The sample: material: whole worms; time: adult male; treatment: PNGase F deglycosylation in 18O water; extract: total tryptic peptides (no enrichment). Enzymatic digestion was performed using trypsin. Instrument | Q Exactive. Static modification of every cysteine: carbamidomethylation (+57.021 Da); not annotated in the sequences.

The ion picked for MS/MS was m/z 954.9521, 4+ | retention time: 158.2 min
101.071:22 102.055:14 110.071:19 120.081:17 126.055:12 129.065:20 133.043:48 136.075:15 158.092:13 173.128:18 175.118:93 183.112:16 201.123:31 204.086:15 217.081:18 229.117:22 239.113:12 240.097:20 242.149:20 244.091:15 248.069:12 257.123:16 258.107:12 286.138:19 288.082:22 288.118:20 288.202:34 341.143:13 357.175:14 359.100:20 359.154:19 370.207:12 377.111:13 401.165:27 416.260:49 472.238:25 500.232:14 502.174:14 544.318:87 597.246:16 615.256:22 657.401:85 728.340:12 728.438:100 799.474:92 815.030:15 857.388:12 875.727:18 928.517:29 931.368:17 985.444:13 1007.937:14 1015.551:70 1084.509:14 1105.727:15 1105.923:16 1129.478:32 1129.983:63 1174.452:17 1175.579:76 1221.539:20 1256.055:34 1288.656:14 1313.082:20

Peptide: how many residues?
The peptide has 35 residues.

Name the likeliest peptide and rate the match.
LGDDVDLEQVANECHGYVGADLASLCSEAALQQIR
How sure: firm, 99%

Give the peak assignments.
728.438 → y6
175.118 → y1
799.474 → y7
544.318 → y4
657.401 → y5
1175.579 → y10
1015.551 → y9
1129.983 → b21(2+)+i
416.260 → y3
133.043 → C(cam) immonium
288.202 → y2
1256.055 → b24-18(2+)
1129.478 → b21(2+)
201.123 → internal SL
928.517 → y8
401.165 → b4
472.238 → a5
101.071 → Q immonium
615.256 → b6
229.117 → internal DL
288.082 → internal GDD
129.065 → internal GA
240.097 → internal EQ-18
288.118 → internal SEA
359.100 → internal CSE-18
1221.539 → b23(2+)
242.149 → internal LQ
1313.082 → b25-17(2+)
359.154 → internal SEAA
110.071 → H immonium
286.138 → b3
217.081 → internal SE
173.128 → internal SL-28
257.123 → internal QQ
183.112 → internal SL-18
597.246 → b6-18
244.091 → internal NE
136.075 → Y immonium
500.232 → b5
1288.656 → y11
1007.937 → b18(2+)
102.055 → E immonium
357.175 → internal EQV
1084.509 → b10
985.444 → b9
158.092 → y1-17
377.111 → internal CSE
258.107 → internal EQ
248.069 → internal CS
370.207 → internal LQQ
857.388 → b8
728.340 → b7

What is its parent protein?
vesicle-fusing ATPase (Bm1994, A0A0J9XXY9), residues 396 to 430.

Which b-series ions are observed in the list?
b3, b4, b5, b6, b7, b8, b9, b10, b18, b21 and b23.

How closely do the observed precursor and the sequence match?
The expected m/z is 954.9505, making the error +1.6 ppm.